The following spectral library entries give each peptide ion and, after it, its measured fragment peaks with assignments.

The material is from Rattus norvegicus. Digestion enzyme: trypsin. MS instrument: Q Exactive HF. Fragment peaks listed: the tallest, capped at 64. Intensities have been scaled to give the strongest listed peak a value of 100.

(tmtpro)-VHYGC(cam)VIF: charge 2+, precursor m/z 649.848
893.462: 100 a5+, 541.342: 91 b2+, 830.448: 83, 921.457: 79 b5+, 761.427: 73 b4+, 992.531: 35 a6+, 404.283: 34 b1+, 136.076: 29 imm. Y, 704.405: 29 b3+, 110.071: 22 imm. H
513.347: 15 a2+, 778.453: 15, 929.517: 13, 1020.526: 11 b6+, 676.410: 10 a3+, 381.123: 9 internal-YGC(cam), 376.288: 7 a1+, 232.111: 7 internal-C(cam)V-CO, 120.081: 7 imm. F, 901.522: 7
305.214: 5 whole tag, 218.059: 5 internal-GC(cam), 451.320: 5, 904.431: 4, 1562.809: 4, 290.114: 4, 580.327: 4, 185.165: 4, 353.128: 4, 362.237: 4
774.434: 4, 279.170: 4 y2+, 317.128: 3 internal-GC(cam)V, 323.225: 3, 440.283: 3, 166.086: 3 y1+, 301.129: 3 internal-HY, 591.362: 3, 1719.906: 3, 562.316: 3
260.106: 3 internal-C(cam)V, 226.119: 2, 835.404: 2, 230.170: 2, 238.119: 2, 175.119: 2, 538.352: 2, 832.393: 2, 803.443: 2, 518.181: 2 internal-HYGC(cam)
415.226: 2, 446.733: 2, 221.092: 2 internal-YG, 389.182: 2, 438.230: 2, 589.254: 2, 233.180: 2, 452.196: 2, 490.187: 2, 403.280: 1
972.466: 1, 1424.821: 1, 748.415: 1, 860.389: 1
P(correct): 99%

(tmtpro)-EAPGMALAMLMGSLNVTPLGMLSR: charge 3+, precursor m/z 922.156
861.445: 100 b6+, 1045.567: 77 b8+, 974.530: 59 b7+, 1344.731: 34 y13+, 790.409: 28 b5+, 1087.593: 28 y10+, 773.434: 27 y7+, 874.481: 24 y8+, 1176.607: 22 b9+, 1475.770: 18 y14+
659.368: 13 b4+, 1200.677: 11 y11+, 1287.710: 10 y12+, 1289.693: 10 b10+, 505.294: 9 b2+, 973.549: 8 y9+, 1588.854: 5 y15+, 830.455: 5, 1327.708: 4 y13-NH3+, 1457.750: 4 y14-H2O+
563.297: 3 y5+, 175.119: 3 y1+, 756.408: 3 y7-NH3+, 262.151: 3 y2+, 434.257: 3 b1+, 1719.894: 3 y16+, 1070.568: 3 y10-NH3+, 1098.562: 3, 1420.731: 3 b11+, 375.235: 2 y3+
1176.794: 2, 217.137: 2 internal-ML-CO, 762.414: 2 a5+, 860.444: 2 y16++, 430.725: 2, 185.128: 2 internal-AL, 714.409: 1, 245.133: 1 internal-ML, 512.285: 1, 1300.704: 1
857.457: 1 y8-NH3+, 1890.981: 1 b16+, 1326.721: 1 y13-H2O+, 1570.833: 1 y15-H2O+, 946.536: 1 a7+, 471.257: 1, 256.166: 1 internal-ALA, 1270.690: 1 y12-NH3+, 548.372: 1, 487.266: 1
399.206: 1 internal-PLGM, 203.085: 1 internal-MA, 1790.936: 1 y17+, 316.169: 1 internal-MAL, 268.166: 1 internal-PLG, 541.280: 1 internal-PGMALA, 348.257: 1, 833.450: 1 a6+
P(correct): 99%

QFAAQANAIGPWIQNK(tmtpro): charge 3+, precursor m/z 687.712
451.320: 100 y1+, 565.364: 83 y2+, 693.419: 69 y3+, 110.071: 53, 676.396: 48 y3-NH3+, 580.363: 46, 183.149: 44, 1832.963: 38, 1622.824: 37, 1149.543: 36
305.215: 36 whole tag, 1373.849: 35, 120.081: 35 imm. F, 785.358: 34 b8-NH3+, 256.145: 33, 790.501: 33, 806.507: 33 y4+, 1020.501: 32, 284.140: 31, 341.161: 30 internal-GPW
159.092: 30 imm. W, 388.288: 29, 323.225: 29, 200.139: 27, 155.082: 24, 440.283: 24, 404.283: 21, 675.411: 21 y3-H2O+, 802.386: 20 b8+, 661.384: 19
175.119: 18, 972.491: 17 b10+, 213.087: 17, 169.134: 17, 1154.551: 16, 230.170: 16, 313.166: 15, 939.481: 15, 330.145: 14 b3-NH3+, 711.351: 14
1213.714: 14, 1735.909: 13, 784.375: 13 b8-H2O+, 586.390: 13, 1089.639: 13 y6+, 1246.596: 13, 211.144: 12, 233.181: 12, 905.473: 12, 730.442: 11
1216.724: 11, 347.172: 11 b3+, 550.389: 11, 503.352: 11, 300.119: 11, 348.257: 11, 1085.546: 11, 1067.524: 10, 426.251: 10, 956.500: 10
731.346: 10 b7+, 824.431: 10, 282.109: 9, 600.278: 9 b6-NH3+
P(correct): 99%

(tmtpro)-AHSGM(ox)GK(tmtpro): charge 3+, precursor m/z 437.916
376.252: 100 b1+, 508.342: 76 y2+, 110.071: 71 imm. H, 257.159: 70 b2++, 243.162: 68, 1090.611: 46, 648.399: 25 y4-CH4SO+, 416.583: 24 precursor-CH4SO+++, 544.302: 23, 300.674: 22 b3++
513.310: 19 b2+, 735.432: 18 y5-CH4SO+, 320.180: 18 b4-H2O++, 323.852: 18, 451.321: 17 y1+, 305.215: 17 whole tag, 485.316: 16 a2+, 296.194: 16, 329.185: 16 b4++, 277.672: 15
600.343: 14 b3+, 158.964: 14, 811.685: 14, 1162.496: 13, 265.672: 13, 291.670: 13 b3-H2O++, 233.180: 12, 227.345: 12, 410.382: 12, 814.055: 12
315.794: 12, 230.170: 12, 179.559: 12, 925.084: 12, 1180.150: 11, 472.268: 11, 150.394: 10, 1135.242: 10, 352.665: 10, 236.673: 10
848.672: 10
P(correct): 99%

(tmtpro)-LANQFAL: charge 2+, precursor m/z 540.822
120.081: 100 imm. F, 731.437: 86 b4+, 603.378: 64 b3+, 418.298: 57 b1+, 489.335: 48 b2+, 620.405: 22, 703.442: 15 a4+, 186.087: 10 internal-AN, 203.139: 9 y2+, 714.410: 6 b4-NH3+
878.504: 6 b5+, 297.119: 6, 1260.708: 6, 390.303: 5 a1+, 245.171: 5, 191.118: 5 internal-FA-CO, 816.457: 4, 226.082: 4, 305.214: 4 whole tag, 219.113: 4 internal-FA
575.383: 3 a3+, 850.510: 3 a5+, 243.109: 3 internal-NQ, 833.483: 3, 687.447: 2, 506.362: 2, 157.133: 2, 1203.686: 2, 884.584: 2, 231.113: 2
1045.619: 2, 115.050: 2, 328.129: 2, 399.166: 2, 861.477: 1 b5-NH3+, 230.170: 1, 949.541: 1 b6+, 1241.697: 1, 1099.572: 1, 357.708: 1
558.358: 1, 451.321: 1, 730.435: 1, 248.139: 1, 737.516: 1, 357.216: 1, 195.655: 1, 110.071: 1, 1116.655: 1, 461.342: 1 a2+
417.295: 1
P(correct): 98%

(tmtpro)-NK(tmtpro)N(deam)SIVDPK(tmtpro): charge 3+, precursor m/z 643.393
1768.030: 100, 548.373: 99 y2+, 1380.798: 73 b7+, 1928.164: 58 precursor+, 1222.671: 55, 1219.661: 30, 966.587: 22 b3+, 1053.619: 21 b4+, 1166.702: 20 b5+, 1265.772: 15 b6+
1138.708: 15 a5+, 390.245: 12, 1607.893: 12, 663.400: 11 y3+, 451.320: 10 y1+, 230.170: 10, 305.215: 9 whole tag, 388.236: 8, 1613.916: 8, 1105.638: 8
1005.566: 7, 762.468: 7 y4+, 1605.895: 7, 978.573: 7, 233.180: 7, 1753.020: 6, 962.589: 6 y6+, 1108.646: 6, 1249.662: 6, 110.071: 6
806.452: 5, 1205.651: 5, 323.225: 5, 388.288: 5, 387.237: 5, 1616.918: 5, 1009.576: 5, 547.371: 4, 810.463: 4, 1588.872: 4
1615.921: 4, 1060.522: 4, 1202.641: 4, 1623.956: 3, 232.177: 3, 419.258: 3 b1+, 1611.914: 3, 1595.892: 3, 805.453: 3, 1699.002: 3
1534.854: 3, 1695.993: 3, 1151.635: 2, 1798.028: 2, 1066.546: 2, 370.210: 2, 1237.774: 2 a6+, 809.461: 2, 175.119: 2, 875.498: 2
319.210: 2, 1285.701: 2, 316.200: 2, 808.459: 2
P(correct): 98%